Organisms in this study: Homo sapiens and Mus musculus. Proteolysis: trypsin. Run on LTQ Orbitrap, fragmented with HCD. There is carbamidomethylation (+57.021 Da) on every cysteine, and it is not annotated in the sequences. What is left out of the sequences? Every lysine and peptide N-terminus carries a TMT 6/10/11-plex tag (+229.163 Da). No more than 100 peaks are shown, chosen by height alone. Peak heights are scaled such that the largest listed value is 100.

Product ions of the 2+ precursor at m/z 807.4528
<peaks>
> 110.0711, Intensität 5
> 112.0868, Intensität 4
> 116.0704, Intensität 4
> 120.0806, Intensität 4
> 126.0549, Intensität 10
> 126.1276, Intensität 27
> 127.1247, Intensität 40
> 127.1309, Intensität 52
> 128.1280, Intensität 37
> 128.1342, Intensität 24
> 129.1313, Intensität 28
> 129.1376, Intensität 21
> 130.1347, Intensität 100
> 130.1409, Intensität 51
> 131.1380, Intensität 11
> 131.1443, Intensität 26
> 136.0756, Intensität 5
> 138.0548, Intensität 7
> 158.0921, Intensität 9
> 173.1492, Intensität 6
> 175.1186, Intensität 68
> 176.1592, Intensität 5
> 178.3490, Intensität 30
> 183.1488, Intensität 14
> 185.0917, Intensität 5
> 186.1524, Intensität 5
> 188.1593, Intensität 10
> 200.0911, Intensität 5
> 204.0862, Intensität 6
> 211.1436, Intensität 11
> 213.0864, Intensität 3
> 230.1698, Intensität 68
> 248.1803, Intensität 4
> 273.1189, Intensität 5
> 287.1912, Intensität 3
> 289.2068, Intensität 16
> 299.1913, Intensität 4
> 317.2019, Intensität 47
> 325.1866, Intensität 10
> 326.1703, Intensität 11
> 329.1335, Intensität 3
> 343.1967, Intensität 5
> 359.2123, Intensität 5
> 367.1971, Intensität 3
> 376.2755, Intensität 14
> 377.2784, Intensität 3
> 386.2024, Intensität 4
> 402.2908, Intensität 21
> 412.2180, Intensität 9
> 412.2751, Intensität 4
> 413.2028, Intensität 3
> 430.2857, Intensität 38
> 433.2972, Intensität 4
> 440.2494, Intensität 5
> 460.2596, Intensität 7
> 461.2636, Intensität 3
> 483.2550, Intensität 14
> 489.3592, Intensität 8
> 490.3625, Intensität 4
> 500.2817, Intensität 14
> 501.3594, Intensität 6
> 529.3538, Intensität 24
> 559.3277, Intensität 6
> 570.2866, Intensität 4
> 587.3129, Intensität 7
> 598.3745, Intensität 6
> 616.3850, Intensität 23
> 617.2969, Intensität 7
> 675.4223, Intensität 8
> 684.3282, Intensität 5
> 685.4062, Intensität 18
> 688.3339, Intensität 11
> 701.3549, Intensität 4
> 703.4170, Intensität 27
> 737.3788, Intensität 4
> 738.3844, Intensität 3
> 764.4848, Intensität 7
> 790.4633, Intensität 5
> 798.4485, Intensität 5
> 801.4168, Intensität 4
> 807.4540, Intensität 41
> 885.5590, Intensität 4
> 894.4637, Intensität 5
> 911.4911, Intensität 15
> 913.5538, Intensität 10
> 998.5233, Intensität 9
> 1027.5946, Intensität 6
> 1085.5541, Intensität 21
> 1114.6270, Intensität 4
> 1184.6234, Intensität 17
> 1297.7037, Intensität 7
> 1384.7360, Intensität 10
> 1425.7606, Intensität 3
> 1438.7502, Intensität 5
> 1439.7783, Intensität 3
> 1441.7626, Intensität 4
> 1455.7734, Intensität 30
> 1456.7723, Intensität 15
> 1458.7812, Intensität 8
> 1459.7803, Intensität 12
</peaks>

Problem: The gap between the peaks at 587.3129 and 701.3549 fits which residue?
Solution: Delta = 114.0420; match: asparagine (N) (residue mass 114.0429).

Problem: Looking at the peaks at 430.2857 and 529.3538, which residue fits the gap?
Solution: The observed gap, 99.0681, agrees with the residue mass of valine (V), 99.0684.

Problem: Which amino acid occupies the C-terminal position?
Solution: Arginine (R)

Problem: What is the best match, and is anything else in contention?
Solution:
* SIVSSPLNSPLDR [0.99]

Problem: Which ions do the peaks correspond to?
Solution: 175.12 (y1) | 500.28 (y4) | 587.31 (y5) | 701.35 (y6) | 911.49 (y8) | 998.52 (y9) | 1085.55 (y10) | 1184.62 (y11) | 1297.70 (y12) | 317.20 (b1) | 430.29 (b2) | 529.35 (b3) | 616.39 (b4) | 703.42 (b5) | 913.55 (b7) | 1027.59 (b8) | 1114.63 (b9) | 1439.78 (b12) | 158.09 (y1-NH3) | 273.12 (y2-NH3) | 386.20 (y3-NH3) | 483.26 (y4-NH3) | 570.29 (y5-NH3) | 684.33 (y6-NH3) | 894.46 (y8-NH3) | 412.28 (b2-H2O) | 598.37 (b4-H2O) | 685.41 (b5-H2O) | 289.21 (a1) | 402.29 (a2) | 501.36 (a3) | 675.42 (a5) | 885.56 (a7) | 798.45 (precursor-H2O++) | 807.45 (precursor++) | 183.15 (int. PL-CO) | 185.09 (int. SP) | 211.14 (int. PL) | 325.19 (int. PLN) | 326.17 (int. PLD) | 412.22 (int. SPLN) | 413.20 (int. SPLD) | 112.09 (immonium R-NH3) | 230.17 (cleaved tag) | 126.13 (reporter) | 127.12 (reporter) | 127.13 (reporter) | 128.13 (reporter) | 128.13 (reporter) | 129.13 (reporter) | 129.14 (reporter) | 130.13 (reporter) | 130.14 (reporter) | 131.14 (reporter) | 131.14 (reporter)

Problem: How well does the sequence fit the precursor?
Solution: The m/z should be 807.4566 in theory, so the error is -4.8 ppm.